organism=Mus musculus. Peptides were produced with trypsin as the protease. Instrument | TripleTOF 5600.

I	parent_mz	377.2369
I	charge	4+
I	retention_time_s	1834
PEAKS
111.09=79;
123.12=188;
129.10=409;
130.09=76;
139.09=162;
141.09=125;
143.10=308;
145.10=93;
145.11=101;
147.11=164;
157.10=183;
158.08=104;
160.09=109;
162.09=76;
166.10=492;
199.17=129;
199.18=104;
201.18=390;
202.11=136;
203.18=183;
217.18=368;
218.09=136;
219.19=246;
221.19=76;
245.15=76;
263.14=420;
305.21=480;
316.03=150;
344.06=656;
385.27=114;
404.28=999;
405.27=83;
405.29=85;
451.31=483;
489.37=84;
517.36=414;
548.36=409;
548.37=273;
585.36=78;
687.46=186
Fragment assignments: y1+ at 451.31; y2+ at 548.37; b1+ at 404.28; b2+ at 517.36; b4+ at 687.46; a2+ at 489.37; cleaved tag at 305.21
Matches:
#1 [iTRAQ8plex]-VLLGVGDPK[iTRAQ8plex] (high, 90%)
Modified residues: an iTRAQ 8-plex tag on the N-terminus and an iTRAQ 8-plex tag on K9
Monoisotopic mass: 1504.9438 Da
Backbone bonds with an ion: 5 of 8
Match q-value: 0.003
Protein's organism: Mus musculus
Neutral mass: 1504.918 Da
Order not fixed by the main ion series: L3-G4, V5-D7